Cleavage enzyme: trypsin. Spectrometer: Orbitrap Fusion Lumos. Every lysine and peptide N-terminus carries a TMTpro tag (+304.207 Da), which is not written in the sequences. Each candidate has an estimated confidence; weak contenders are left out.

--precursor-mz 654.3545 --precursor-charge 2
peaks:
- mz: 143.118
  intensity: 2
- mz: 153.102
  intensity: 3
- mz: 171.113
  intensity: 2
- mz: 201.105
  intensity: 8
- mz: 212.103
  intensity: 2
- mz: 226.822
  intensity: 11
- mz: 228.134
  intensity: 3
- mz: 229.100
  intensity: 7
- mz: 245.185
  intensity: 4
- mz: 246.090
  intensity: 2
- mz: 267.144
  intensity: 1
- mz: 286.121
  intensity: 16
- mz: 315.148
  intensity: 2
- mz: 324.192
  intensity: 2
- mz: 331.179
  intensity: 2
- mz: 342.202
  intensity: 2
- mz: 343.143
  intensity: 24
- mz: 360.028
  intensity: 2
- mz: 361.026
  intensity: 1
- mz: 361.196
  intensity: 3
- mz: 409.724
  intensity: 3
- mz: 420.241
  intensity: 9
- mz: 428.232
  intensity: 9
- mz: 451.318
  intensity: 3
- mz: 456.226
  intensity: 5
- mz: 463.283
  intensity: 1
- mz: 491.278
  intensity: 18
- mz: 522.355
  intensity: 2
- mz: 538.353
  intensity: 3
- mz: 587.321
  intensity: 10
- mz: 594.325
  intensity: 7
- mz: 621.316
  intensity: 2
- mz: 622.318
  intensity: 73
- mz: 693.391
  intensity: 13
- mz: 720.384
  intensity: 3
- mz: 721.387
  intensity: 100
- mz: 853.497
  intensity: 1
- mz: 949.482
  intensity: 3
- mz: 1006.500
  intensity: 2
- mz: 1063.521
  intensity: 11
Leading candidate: DAMVPMGGLL (99%)
Precursor error: -0.4 ppm | Explained intensity: 85% | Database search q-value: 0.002 | Termini: one end was not made by the enzyme
Peak annotations:
721.387	b4
622.318	b3
343.143	internal-PMGG
491.278	b2
286.121	internal-PMG
693.391	a4
1063.521	b8
587.321	y6
420.241	b1
201.105	internal-PM-CO
229.100	internal-PM
594.325	a3
456.226	internal-PMGGL
245.185	y2
949.482	b6
228.134	internal-GGL
143.118	internal-GL-CO
171.113	internal-GL
246.090	internal-MGG
1006.500	b7
463.283	a2